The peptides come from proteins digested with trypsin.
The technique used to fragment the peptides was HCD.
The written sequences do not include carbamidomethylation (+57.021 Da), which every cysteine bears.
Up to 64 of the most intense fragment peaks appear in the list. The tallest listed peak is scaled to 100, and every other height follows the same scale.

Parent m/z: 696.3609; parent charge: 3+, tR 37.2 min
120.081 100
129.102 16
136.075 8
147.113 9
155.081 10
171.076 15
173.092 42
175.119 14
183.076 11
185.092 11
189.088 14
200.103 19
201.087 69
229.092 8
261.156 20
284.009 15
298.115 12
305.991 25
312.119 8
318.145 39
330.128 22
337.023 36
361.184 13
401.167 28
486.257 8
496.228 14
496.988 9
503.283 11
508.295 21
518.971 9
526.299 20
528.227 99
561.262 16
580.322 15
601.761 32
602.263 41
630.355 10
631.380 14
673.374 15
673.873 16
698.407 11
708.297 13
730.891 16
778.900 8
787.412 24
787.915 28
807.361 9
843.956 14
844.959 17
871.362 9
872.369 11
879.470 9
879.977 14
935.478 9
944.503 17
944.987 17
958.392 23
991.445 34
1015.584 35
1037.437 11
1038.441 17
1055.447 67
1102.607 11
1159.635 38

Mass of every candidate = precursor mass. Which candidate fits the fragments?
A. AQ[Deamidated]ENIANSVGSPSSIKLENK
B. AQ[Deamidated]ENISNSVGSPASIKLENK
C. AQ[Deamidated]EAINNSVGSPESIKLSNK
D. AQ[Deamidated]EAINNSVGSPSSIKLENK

(D)
Totals of matched b and y ions: 13 for A, 7 for B, 14 for C and 16 for D.

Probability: 0.99
Fragment matches:
- y1-H2O, 129.102
- y1, 147.113
- a2, 173.092
- b2-H2O, 183.076
- b2, 201.087
- y2, 261.156
- b3-H2O, 312.119
- b3, 330.128
- b4, 401.167
- y4-NH3, 486.257
- y4, 503.283
- y9++, 508.295
- y11++, 580.322
- y5, 631.380
- y13++, 673.374
- y13++ isotope, 673.873
- y15-NH3++, 778.900
- y15++, 787.412
- y15++ isotope, 787.915
- y16++, 843.956
- y17++, 879.470
- y17++ isotope, 879.977
- y18-NH3++, 935.478
- y9, 1015.584
- y10, 1102.607
- y11, 1159.635
Looks chimeric with: STFPSYM[Oxidation]AEGER [z=2] - y1 175.119, b2 189.088, y3 361.184, y5 561.262, y6 708.297, y7 871.362, y8 958.392, y9 1055.447